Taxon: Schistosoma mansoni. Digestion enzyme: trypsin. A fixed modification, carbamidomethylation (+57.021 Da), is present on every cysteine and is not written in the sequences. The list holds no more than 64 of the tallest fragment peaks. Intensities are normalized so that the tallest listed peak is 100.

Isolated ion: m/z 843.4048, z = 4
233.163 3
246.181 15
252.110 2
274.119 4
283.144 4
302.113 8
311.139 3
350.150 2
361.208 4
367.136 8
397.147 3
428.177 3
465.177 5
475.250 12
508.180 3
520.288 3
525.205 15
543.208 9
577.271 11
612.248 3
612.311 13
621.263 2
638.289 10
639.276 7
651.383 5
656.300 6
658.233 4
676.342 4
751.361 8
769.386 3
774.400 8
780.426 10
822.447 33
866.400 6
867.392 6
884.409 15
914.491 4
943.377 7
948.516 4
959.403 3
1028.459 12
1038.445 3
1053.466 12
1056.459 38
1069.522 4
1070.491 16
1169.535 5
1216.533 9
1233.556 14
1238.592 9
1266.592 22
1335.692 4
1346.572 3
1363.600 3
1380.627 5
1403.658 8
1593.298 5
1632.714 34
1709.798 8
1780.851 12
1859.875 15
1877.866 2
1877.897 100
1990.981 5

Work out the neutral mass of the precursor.
3369.590 Da, which is the difference m/z − 1.00728 multiplied by 4.

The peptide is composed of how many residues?
Residue count: 29.

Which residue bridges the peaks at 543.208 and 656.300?
The two peaks differ by 113.092; this matches leucine or isoleucine (L/I), residue mass 113.084.

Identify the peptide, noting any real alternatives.
ENGNQLIDWYFIPAGSDDDREIPLHNDVK
Conf.: 99%

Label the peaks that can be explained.
246.18 (y2), 361.21 (y3), 475.25 (y4), 612.31 (y5), 822.45 (y7), 1335.69 (y11), 1709.80 (y15), 1780.85 (y16), 1877.90 (y17), 1990.98 (y18), 1069.52 (y19 2+), 543.21 (b5), 656.30 (b6), 769.39 (b7), 884.41 (b8), 1070.49 (b9), 1233.56 (b10), 1380.63 (b11), 1859.88 (y17-H2O), 397.15 (b4-H2O), 525.21 (b5-H2O), 638.29 (b6-H2O), 639.28 (b6-NH3), 866.40 (b8-H2O), 867.39 (b8-NH3), 1053.47 (b9-NH3), 1216.53 (b10-NH3), 1363.60 (b11-NH3), 252.11 (internal-HN), 274.12 (internal-DW-CO), 283.14 (internal-YF-CO), 302.11 (internal-DW), 311.14 (internal-YF), 350.15 (internal-WY), 367.14 (internal-HND), 428.18 (internal-PAGSD), 465.18 (internal-DWY), 577.27 (internal-PLHND), 612.25 (internal-DWYF), 676.34 (internal-PLHNDV)
Probable co-eluting peptide: SHISLLEPAPSSYELPKPLTPSPINISSQLIKPSLDQSK [z=5] - 651.38 (b6), 774.40 (y7), 780.43 (b7), 948.52 (b9)